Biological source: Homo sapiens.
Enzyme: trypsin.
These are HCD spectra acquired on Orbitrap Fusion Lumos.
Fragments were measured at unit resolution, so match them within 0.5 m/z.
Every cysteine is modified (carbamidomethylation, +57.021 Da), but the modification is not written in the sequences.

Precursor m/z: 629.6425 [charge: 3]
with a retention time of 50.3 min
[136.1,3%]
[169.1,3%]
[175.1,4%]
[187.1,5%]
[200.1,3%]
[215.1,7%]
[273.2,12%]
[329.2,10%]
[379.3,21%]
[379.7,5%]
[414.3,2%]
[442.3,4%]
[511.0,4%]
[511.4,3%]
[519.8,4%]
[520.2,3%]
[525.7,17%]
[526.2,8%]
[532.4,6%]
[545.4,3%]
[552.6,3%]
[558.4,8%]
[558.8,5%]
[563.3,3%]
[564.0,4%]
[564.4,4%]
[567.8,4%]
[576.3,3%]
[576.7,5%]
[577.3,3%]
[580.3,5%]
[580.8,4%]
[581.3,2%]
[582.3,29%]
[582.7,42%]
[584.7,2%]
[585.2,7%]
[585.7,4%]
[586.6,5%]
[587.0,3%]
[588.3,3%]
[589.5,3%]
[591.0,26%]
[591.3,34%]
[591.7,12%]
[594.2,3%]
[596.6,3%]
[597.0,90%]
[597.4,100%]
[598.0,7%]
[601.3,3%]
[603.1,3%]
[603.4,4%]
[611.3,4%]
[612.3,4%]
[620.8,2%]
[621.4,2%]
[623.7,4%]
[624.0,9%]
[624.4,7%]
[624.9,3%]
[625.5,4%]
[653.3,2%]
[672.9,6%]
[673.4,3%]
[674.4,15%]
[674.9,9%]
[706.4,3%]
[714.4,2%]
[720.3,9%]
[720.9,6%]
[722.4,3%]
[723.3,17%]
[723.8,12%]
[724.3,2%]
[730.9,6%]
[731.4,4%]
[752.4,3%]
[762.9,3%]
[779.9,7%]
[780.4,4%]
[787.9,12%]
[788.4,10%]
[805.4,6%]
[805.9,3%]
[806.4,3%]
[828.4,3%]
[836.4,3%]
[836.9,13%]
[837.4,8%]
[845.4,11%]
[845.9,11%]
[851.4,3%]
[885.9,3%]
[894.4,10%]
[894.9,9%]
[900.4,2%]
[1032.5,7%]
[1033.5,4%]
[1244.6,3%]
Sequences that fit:
1. VDNLTYRTS[+79.9663]PDTLRR | 90%
2. VDNLTYRT[+79.9663]SPDTLRR | 5%
PTMs: phosphorylation on S9 | Elemental formula: C76H128N25O29P | Calculated mass: 1885.9047 Da | Share of listed intensity explained: 41% | Cleavages seen: 8 of 14 | Measured neutral mass: 1885.906 Da | Residues the ladder does not order: T5-Y6, R7-S9, P10-D11, T12-R14
Fragment matches under the best match:
136.1 imm Y
175.1 y_1+
187.1 a_2+
215.1 b_2+
273.2 y_4++
329.2 b_3+
379.3 y_6++
442.3 b_4+
526.2 b_5-NH3+
545.4 y_4+
582.3 y_9-H2O++
591.3 y_9++
597.4 precursor-H3PO4+++
674.4 y_11-H3PO4++
706.4 b_6+
723.3 y_11++
779.9 y_12++
787.9 y_13-H3PO4++
836.9 y_13++
845.9 y_14-H3PO4++
894.4 y_14++
1032.5 b_9-H3PO4+
1033.5 b_9-H3PO4+ 13C
1244.6 b_11-H3PO4+